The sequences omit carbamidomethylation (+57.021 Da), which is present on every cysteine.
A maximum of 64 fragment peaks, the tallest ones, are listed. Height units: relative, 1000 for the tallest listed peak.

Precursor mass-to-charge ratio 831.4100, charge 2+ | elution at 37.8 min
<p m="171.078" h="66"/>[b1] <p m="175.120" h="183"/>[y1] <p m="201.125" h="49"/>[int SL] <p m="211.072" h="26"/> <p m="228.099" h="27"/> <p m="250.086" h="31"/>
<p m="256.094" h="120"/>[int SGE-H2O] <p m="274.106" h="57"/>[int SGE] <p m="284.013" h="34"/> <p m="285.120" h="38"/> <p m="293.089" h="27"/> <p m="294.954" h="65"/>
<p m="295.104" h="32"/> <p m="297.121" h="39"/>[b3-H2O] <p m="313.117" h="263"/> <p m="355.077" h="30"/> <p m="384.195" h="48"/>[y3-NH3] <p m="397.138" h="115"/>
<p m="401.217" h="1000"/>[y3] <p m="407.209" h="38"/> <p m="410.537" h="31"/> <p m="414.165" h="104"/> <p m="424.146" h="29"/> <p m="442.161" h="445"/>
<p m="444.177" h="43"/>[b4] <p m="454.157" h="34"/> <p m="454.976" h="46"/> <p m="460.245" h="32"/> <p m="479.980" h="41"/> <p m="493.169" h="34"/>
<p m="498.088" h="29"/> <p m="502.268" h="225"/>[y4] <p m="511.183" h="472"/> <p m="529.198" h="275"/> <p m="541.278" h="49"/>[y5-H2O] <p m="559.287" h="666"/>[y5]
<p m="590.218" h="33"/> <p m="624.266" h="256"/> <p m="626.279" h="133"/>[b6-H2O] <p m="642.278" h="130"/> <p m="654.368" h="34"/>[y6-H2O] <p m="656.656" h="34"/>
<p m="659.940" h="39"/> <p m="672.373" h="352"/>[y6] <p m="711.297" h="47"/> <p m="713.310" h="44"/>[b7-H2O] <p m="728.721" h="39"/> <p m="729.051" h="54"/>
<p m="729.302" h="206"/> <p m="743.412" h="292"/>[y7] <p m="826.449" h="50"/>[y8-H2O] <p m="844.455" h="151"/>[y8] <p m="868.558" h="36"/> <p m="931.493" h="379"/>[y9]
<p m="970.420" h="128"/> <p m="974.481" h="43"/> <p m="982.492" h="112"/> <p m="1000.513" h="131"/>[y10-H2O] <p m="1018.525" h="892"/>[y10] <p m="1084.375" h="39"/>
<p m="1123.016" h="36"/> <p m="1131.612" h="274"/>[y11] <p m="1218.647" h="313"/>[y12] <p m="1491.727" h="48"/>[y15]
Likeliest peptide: [+42.0106]-QSGESLSSTALGTPER - 0.99
PTMs: acetylation on the N-terminus
Molecular formula: C67H112N20O29
Error: +9.0 ppm
Intensity explained: 61%
Protein match: Transcription factor SOX-5 (SOX5, P35711)
Position in protein: 119-134
Organism: Homo sapiens
Observed mass: 1660.805 Da
Order taken from the database: S2-E4, P14-E15

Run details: In terms of species, the sample is from Homo sapiens. Protein cleavage by trypsin. Ion dissociation was performed by HCD.